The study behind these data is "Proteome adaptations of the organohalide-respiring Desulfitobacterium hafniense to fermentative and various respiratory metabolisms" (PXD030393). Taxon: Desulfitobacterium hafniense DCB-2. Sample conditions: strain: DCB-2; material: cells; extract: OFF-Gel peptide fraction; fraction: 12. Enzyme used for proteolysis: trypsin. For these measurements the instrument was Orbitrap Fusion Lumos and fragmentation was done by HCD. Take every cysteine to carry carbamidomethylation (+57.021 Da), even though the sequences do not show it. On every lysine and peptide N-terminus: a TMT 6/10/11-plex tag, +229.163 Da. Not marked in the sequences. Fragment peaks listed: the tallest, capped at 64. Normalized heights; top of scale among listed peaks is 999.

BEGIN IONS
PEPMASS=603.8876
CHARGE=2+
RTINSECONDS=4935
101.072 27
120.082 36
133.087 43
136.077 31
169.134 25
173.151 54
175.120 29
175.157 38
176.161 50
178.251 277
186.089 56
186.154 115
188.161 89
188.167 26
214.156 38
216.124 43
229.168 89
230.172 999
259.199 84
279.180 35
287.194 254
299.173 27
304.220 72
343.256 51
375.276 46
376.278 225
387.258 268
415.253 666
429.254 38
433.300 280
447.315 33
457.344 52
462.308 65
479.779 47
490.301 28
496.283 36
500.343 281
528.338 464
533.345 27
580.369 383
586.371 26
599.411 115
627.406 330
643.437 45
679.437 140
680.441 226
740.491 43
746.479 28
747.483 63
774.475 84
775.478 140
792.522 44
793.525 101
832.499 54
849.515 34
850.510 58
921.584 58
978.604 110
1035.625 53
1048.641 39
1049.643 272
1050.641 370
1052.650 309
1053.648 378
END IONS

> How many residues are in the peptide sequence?
It has 7 residues.

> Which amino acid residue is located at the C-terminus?
Lysine, symbol K.

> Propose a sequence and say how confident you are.
GQLVFGK
Match confidence: confident, 99%

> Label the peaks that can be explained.
230.172 is intact tag; 415.253 is b_2; 528.338 is b_3; 580.369 is y_3; 627.406 is b_4; 500.343 is a_3; 433.300 is y_2; 387.258 is a_2; 287.194 is b_1; 376.278 is y_1; 679.437 is y_4; 599.411 is a_4; 259.199 is a_1; 774.475 is b_5; 792.522 is y_5; 120.082 is imm. F; 746.479 is a_5; 101.072 is imm. Q

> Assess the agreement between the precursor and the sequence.
By calculation the m/z is 603.8842, which means an error of +5.7 ppm.

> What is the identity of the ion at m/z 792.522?
The peak at m/z 792.522 belongs to y_5, i.e. the last 5 residues (LVFGK), charge 1+.